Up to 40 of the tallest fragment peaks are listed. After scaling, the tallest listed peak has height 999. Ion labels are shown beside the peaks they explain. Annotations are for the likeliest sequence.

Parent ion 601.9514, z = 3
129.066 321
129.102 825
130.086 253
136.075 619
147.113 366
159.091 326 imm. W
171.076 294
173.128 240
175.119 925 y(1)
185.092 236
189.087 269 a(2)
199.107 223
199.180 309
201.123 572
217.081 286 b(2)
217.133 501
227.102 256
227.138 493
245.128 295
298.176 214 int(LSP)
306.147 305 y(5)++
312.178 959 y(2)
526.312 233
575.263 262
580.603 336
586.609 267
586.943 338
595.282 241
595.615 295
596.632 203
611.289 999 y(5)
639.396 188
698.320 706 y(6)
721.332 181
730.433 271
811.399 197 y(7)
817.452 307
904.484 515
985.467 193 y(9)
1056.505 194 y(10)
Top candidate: TDPFWTASSLSPSDHR [0.90]
Elemental formula: C79H114N22O27; Monoisotopic mass: 1802.8224 Da; Precursor error: +5.5 ppm; Organism: Mus musculus; Measured neutral mass: 1802.832 Da; Residues the ladder does not order: T1-D2, P3-T6, P12-D14

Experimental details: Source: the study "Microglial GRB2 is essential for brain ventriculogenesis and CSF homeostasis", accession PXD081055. The origin of the sample is Mus musculus. Experimental condition: material: whole brain; genotype: wild type (Grb2 fl/fl control). Enzymatic digestion was performed using trypsin. Spectra were acquired by HCD fragmentation; the instrument was Q Exactive Plus.